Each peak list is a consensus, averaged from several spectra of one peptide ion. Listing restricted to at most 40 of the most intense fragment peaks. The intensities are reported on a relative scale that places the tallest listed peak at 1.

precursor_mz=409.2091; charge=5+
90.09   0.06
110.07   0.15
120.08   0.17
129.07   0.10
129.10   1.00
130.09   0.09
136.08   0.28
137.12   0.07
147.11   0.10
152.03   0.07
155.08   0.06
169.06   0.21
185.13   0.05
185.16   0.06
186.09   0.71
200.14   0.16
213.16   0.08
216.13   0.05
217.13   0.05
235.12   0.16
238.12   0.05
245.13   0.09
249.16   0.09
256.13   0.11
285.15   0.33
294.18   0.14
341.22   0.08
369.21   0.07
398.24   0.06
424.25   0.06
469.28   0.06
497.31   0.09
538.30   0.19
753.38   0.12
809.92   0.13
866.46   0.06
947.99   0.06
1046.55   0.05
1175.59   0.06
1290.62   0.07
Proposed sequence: M[+15.9949]YILSKDEGGRHTPFFK
Estimated confidence: almost certain
Molecular formula: C93H140N24O26S; Calculated mass: 2041.0091 Da; Bond coverage: 10 of 16; Residues the ladder does not order: S5-K6, G9-T13, P14-F15
Peaks accounted for: 129.10 (y(1)-H2O); 136.08 (imm. Y); 538.30 (y(4)); 120.08 (imm. F); 110.07 (imm. H); 294.18 (y(2)); 809.92 (y(14)++); 753.38 (y(13)++); 147.11 (y(1)); 130.09 (y(1)-NH3); 1290.62 (y(11)); 866.46 (y(15)++); 1175.59 (y(10)); 947.99 (y(16)++); 1046.55 (y(9))

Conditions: The biological material was derived from Escherichia coli. Peptides were fragmented with HCD.